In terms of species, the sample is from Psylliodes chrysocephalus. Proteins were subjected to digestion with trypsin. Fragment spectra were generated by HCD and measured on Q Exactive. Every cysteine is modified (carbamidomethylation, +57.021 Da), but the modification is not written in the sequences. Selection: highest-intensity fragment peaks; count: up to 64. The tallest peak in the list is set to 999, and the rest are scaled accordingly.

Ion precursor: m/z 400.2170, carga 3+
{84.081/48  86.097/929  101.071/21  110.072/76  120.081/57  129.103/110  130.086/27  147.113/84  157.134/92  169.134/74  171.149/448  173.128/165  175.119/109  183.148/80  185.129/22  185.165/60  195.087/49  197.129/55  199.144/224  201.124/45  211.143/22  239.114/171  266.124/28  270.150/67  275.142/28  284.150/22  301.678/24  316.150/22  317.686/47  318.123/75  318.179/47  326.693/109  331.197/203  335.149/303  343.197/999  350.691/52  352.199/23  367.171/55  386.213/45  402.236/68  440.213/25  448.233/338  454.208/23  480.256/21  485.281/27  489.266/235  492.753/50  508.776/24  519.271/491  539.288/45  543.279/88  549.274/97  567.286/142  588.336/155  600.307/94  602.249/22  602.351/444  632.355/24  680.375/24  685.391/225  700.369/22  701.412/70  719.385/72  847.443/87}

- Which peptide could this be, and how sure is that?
  ITHQSLAICR, probability 99%

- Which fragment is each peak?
  y1+ at 175.119 | y2+ at 335.149 | y3+ at 448.233 | y4+ at 519.271 | y5+ at 632.355 | y6+ at 719.385 | y7+ at 847.443 | y8++ at 492.753 | y9++ at 543.279 | b3+ at 352.199 | b4+ at 480.256 | b5+ at 567.286 | b5++ at 284.150 | b6+ at 680.375 | y2-NH3+ at 318.123 | b2-H2O+ at 197.129 | b5-H2O+ at 549.274 | b5-H2O++ at 275.142 | int. THQ at 367.171 | imm. L/I at 86.097 | imm. Q at 101.071 | imm. H at 110.072

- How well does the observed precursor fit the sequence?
  Theoretical m/z 400.2169; mass error +0.3 ppm.

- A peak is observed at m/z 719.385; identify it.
  m/z 719.385 = y6+; the last 6 residues (SLAICR), charge 1+.

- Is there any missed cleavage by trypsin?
  Missed sites: 0.